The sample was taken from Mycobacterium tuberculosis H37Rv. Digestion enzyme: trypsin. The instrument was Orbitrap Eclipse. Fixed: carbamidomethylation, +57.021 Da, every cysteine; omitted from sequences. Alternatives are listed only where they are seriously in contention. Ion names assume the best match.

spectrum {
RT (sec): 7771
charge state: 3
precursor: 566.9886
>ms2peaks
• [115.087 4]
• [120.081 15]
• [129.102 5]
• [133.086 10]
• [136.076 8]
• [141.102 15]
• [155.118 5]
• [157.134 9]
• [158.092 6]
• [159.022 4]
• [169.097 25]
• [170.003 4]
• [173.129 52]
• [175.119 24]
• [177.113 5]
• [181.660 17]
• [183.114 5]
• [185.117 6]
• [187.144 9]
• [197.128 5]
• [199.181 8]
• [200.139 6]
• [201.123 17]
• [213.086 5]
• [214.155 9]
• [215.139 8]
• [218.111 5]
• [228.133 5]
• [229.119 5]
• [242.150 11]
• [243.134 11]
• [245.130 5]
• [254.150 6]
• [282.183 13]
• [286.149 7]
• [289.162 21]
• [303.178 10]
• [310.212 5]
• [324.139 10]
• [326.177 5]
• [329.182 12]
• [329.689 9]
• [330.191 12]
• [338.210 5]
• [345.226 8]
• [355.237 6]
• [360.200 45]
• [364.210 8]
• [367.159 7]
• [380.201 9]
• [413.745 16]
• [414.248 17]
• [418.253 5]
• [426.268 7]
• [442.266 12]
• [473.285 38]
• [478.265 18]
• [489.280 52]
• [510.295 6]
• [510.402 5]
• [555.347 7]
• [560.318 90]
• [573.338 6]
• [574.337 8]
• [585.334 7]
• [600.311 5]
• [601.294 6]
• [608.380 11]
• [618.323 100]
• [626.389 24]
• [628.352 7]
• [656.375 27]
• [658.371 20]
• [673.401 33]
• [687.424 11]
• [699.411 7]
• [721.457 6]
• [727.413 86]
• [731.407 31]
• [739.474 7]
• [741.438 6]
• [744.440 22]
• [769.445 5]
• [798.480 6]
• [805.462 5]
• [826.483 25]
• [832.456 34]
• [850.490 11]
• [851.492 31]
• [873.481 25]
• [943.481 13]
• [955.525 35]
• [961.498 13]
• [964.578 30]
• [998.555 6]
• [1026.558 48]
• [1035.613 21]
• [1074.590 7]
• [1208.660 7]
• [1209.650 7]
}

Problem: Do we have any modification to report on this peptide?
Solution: Modifications to report: none.

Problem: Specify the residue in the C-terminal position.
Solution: Arginine, written R.

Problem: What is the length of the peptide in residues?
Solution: The peptide is 17 residues long.

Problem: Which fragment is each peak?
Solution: y(1) +R (175.119) | y(3) +GG (289.162) | y(4) +A (360.200) | y(5) +I (473.285) | y(6) +S (560.318) | y(7) +I (673.401) | y(8) +A (744.440) | y(9) +E (873.481) | b(5) (585.334) | b(6) +A (656.375) | b(7) +A (727.413) | b(7)(2+) (364.210) | b(8) +V (826.483) | b(8)(2+) (413.745) | b(9) +E (955.525) | b(9)(2+) (478.265) | b(10) +A (1026.558) | y(1)-NH3 (158.092) | b(2)-NH3(2+) (120.081) | b(12)-H2O (1208.660) | b(12)-NH3 (1209.650) | a(8) (798.480) | int AAV (242.150) | int SIAG (329.182) | int LAAV (355.237) | b(8)(2+) isotope (414.248)

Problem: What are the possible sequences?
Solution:
* VRDTLAAVEAISIAGGR | 99%

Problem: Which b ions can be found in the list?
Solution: b5, b6, b7, b8, b9 and b10.

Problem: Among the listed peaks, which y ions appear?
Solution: y1, y3, y4, y5, y6, y7, y8 and y9.

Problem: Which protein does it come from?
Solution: Tryptophan synthase alpha chain (trpA, P9WFY1), residues 86 to 102.